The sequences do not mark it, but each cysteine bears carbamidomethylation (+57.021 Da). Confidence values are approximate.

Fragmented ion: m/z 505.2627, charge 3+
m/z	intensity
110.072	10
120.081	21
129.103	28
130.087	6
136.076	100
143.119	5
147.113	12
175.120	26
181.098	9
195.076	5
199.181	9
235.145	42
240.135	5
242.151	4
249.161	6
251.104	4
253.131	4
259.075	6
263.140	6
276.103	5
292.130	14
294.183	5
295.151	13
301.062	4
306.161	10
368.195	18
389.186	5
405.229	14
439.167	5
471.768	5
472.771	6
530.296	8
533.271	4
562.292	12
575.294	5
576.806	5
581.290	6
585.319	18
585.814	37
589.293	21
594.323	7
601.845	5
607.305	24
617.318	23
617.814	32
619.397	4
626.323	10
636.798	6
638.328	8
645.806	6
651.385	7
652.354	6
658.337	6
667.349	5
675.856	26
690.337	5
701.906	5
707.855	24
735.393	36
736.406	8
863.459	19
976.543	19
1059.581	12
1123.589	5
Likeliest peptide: VYQM(+15.99)LQKWVM(+15.99)R
How sure: 70%
Not ruled out: VYQM(+15.99)LQKW(+15.99)VMR (30%)
Source protein: Receptor-interacting serine/threonine-protein kinase 1 (RIPK1, Q13546)
Protein's organism: Homo sapiens
Precursor neutral mass: 1512.766 Da
Labelled peaks, assuming the first: 136.076 -> Imm-Y, 175.120 -> y1, 235.145 -> a2, 242.151 -> int. LQ, 263.140 -> b2, 276.103 -> int. QM(+15.99), 292.130 -> int. YQ, 389.186 -> int. QM(+15.99)L, 439.167 -> int. YQM(+15.99), 530.296 -> y8-CH4SO++, 562.292 -> y8++, 589.293 -> y4-H2O, 594.323 -> y9-CH4SO++, 607.305 -> y4, 617.814 -> y9-NH3++, 626.323 -> y9++, 675.856 -> y10-CH4SO++, 707.855 -> y10++, 735.393 -> y5, 863.459 -> y6, 976.543 -> y7, 1059.581 -> y8-CH4SO, 1123.589 -> y8

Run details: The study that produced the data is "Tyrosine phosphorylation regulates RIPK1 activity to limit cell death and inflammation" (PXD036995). Organism(s): Homo sapiens. Experimental condition: strain: HEK293T; material: cells; genotype: overexpression of Flag-tagged human RIPK1; treatment: anti-Flag pull-down of Flag-RIPK1; extract: anti-Flag immunoprecipitate, in-gel tryptic digest. Digestion of the proteins employed trypsin. Fragmentation: HCD; instrument: Orbitrap Fusion.